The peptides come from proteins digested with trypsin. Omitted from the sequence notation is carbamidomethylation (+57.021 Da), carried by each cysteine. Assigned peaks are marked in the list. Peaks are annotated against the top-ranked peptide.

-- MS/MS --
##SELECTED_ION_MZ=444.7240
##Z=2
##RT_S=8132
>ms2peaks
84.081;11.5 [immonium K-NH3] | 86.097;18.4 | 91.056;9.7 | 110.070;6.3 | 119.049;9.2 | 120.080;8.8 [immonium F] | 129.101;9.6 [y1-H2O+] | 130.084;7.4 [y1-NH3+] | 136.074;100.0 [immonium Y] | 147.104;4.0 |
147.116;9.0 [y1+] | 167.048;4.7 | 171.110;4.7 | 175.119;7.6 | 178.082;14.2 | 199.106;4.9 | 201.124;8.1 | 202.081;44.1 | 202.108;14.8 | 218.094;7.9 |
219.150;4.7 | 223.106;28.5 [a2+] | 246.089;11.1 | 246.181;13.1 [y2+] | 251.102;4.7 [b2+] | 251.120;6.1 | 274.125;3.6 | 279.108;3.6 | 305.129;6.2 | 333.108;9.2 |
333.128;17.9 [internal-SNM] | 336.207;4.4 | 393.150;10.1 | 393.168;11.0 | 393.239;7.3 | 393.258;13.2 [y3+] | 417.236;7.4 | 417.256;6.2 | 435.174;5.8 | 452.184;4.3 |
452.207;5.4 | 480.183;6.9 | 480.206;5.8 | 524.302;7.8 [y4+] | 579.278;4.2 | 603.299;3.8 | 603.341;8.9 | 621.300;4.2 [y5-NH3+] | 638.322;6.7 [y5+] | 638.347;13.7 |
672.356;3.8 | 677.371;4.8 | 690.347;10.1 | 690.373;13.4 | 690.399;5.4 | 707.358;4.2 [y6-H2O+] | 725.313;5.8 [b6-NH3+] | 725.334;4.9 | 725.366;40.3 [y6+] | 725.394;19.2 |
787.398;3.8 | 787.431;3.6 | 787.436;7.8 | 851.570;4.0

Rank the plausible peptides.
YSNMFVK
Certainty: fairly confident

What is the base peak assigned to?
m/z 136.074: immonium Y, the immonium ion of tyrosine.

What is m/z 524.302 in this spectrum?
You are looking at y4+ at m/z 524.302, which corresponds to the last 4 residues (MFVK), charge 1+.

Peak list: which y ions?
y1, y2, y3, y4, y5 and y6.

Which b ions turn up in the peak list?
b2.